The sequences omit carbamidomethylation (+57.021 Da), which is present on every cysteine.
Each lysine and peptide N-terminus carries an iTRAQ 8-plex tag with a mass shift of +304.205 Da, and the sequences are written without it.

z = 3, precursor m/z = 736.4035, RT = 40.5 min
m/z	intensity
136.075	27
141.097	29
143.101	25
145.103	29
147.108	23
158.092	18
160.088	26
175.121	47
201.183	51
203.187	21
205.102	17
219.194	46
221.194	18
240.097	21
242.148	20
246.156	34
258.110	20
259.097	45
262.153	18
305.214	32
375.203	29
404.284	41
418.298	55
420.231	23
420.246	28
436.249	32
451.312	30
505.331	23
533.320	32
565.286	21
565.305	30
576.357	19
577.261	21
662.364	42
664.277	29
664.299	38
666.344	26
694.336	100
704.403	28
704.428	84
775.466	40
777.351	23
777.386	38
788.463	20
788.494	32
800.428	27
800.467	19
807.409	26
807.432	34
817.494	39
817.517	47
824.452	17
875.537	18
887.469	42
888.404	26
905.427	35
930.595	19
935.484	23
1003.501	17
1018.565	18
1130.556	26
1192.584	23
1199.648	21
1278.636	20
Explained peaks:
| m/z | ion |
|---|---|
| 175.121 | y(1) |
| 262.153 | y(2) |
| 800.428 | y(7) |
| 887.469 | y(8) |
| 1130.556 | y(11) |
| 418.298 | b(1) |
| 505.331 | b(2) |
| 704.428 | b(4) |
| 817.517 | b(5) |
| 930.595 | b(6) |
| 158.092 | y(1)-17 |
| 807.409 | y(15)-18(2+) |
| 305.214 | cleaved tag |
Candidate: LSAQLIFGADSPAIQESR
Confidence: 99%
Alternative assignments: none
Elemental formula: C90[13C]7H159N26[15N]O31
Monoisotopic mass: 2206.1901 Da
Matched intensity: 24%
Bonds covered: 10 of 17
Observed mass: 2206.189 Da
Order not shown by the fragments: A3-Q4, G8-D10, P12-E16
Further peaks fit a co-eluting peptide: MEELQQELQLSSDEAR (3+, m/z 737.37): y(2) 246.156, y(3) 375.203, y(5) 577.261, b(4) 807.432, b(5) 935.484, b(7) 1192.584

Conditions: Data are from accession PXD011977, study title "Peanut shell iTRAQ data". Sample source (organism): Arachis hypogaea. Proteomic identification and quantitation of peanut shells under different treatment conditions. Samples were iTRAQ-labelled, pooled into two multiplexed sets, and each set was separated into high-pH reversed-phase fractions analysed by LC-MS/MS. Recorded for this sample: run type: fraction series; material: shell; extract: high-pH reversed-phase peptide fraction; itraq channels: mixed treatment conditions. Digestion: trypsin. For these measurements the instrument was TripleTOF 5600.